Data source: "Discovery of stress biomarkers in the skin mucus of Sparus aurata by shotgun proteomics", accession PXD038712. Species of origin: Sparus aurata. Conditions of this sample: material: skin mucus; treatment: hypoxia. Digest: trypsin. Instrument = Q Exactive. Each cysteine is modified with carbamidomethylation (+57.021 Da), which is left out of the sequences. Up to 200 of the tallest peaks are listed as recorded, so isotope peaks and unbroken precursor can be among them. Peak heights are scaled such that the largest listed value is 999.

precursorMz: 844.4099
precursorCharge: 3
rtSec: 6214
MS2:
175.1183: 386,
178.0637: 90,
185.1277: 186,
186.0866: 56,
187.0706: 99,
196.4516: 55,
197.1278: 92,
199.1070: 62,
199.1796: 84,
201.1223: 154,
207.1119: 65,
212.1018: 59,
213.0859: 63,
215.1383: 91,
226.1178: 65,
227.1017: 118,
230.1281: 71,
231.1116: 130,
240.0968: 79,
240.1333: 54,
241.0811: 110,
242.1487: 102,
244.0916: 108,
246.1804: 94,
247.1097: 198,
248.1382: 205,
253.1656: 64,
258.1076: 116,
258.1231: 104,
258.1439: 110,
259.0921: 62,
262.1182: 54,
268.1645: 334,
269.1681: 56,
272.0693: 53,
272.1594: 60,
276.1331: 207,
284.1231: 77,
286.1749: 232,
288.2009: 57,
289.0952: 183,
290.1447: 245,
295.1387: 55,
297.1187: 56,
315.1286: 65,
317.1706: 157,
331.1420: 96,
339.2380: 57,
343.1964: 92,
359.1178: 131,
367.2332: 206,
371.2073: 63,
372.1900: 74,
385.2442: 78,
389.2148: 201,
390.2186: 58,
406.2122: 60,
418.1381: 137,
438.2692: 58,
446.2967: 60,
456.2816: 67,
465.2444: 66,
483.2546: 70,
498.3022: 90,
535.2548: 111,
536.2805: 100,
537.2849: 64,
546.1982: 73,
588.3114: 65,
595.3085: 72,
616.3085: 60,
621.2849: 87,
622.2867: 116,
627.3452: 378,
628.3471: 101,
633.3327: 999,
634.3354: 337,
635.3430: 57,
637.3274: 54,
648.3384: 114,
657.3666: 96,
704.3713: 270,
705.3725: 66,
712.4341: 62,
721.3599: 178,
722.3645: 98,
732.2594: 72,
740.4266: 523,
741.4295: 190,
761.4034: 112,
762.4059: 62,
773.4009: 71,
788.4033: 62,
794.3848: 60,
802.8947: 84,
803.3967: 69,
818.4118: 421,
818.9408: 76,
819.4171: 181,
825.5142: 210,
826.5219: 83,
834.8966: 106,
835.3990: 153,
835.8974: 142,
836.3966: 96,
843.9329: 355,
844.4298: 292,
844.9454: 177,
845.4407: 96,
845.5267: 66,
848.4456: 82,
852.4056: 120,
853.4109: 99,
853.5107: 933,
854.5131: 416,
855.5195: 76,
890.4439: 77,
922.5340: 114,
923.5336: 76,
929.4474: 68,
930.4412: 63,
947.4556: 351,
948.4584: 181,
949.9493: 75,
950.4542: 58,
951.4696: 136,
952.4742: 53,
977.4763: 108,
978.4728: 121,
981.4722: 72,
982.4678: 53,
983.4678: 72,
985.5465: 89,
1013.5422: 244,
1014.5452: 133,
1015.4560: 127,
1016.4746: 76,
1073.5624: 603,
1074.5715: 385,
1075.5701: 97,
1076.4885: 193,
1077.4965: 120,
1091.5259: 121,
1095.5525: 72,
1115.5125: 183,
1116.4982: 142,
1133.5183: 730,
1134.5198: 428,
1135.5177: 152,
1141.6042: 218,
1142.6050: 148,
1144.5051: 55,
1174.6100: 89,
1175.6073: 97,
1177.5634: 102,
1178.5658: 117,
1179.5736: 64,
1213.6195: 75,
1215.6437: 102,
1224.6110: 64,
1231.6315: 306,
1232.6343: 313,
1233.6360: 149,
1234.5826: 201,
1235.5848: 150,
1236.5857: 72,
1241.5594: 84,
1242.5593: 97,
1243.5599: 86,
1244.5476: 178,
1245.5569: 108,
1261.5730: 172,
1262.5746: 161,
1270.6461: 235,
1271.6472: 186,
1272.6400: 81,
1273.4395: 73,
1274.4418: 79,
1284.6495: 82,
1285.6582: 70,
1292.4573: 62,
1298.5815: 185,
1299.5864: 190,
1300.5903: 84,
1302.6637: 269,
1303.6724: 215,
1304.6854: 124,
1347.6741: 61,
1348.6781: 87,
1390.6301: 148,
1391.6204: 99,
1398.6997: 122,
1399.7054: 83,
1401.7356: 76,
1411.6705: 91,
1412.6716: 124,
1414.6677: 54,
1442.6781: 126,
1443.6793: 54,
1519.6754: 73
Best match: LREVELLCQEQGEENAPFVDR (confident)
Modified residues: only the fixed ones; Precursor mass error: -1.7 ppm; Matched intensity: 47%; Neutral mass: 2530.208 Da
Assigned peaks: 175.1183: y1, 186.0866: int. QG, 187.0706: int. GE, 240.0968: int. QE-H2O, 241.0811: int. EE-H2O, 244.0916: int. EN, 253.1656: b2-NH3, 258.1076: int. QE, 259.0921: int. EE, 289.0952: int. CQ, 290.1447: y2, 297.1187: int. EQG-H2O, 315.1286: int. EQG, 317.1706: y5++, 372.1900: y3-NH3, 389.2148: y3, 390.2186: y3 isotope, 418.1381: int. CQE, 498.3022: b4, 536.2805: y4, 537.2849: y4 isotope, 546.1982: int. CQEQ, 616.3085: y5-NH3, 622.2867: y11-H2O++, 627.3452: b5, 628.3471: b5 isotope, 633.3327: y5, 634.3354: y5 isotope, 635.3430: y5 2nd isotope, 704.3713: y6, 705.3725: y6 isotope, 712.4341: a6, 740.4266: b6, 741.4295: b6 isotope, 818.4118: y7, 819.4171: y7 isotope, 825.5142: a7, 826.5219: a7 isotope, 853.5107: b7, 854.5131: b7 isotope, 855.5195: b7 2nd isotope, 929.4474: y8-H2O, 947.4556: y8, 948.4584: y8 isotope, 949.9493: b16++, 950.4542: b16++ isotope, 985.5465: a8, 1013.5422: b8, 1014.5452: b8 isotope, 1076.4885: y9, 1077.4965: y9 isotope, 1115.5125: y10-H2O, 1116.4982: y10-NH3, 1133.5183: y10, 1134.5198: y10 isotope, 1135.5177: y10 2nd isotope, 1141.6042: b9, 1142.6050: b9 isotope, 1244.5476: y11-NH3, 1245.5569: y11-NH3 isotope, 1261.5730: y11, 1262.5746: y11 isotope, 1270.6461: b10, 1271.6472: b10 isotope, 1272.6400: b10 2nd isotope, 1390.6301: y12, 1398.6997: b11, 1399.7054: b11 isotope
Likely interfering peptide: AITVAGTPQSIIECVK, 2+, precursor 843.96. Ions: 185.1277: b2, 246.1804: y2, 286.1749: b3, 385.2442: b4, 406.2122: y3, 456.2816: b5, 535.2548: y4, 648.3384: y5, 1073.5624: y9, 1174.6100: y10, 1231.6315: y11, 1302.6637: y12, 1401.7356: y13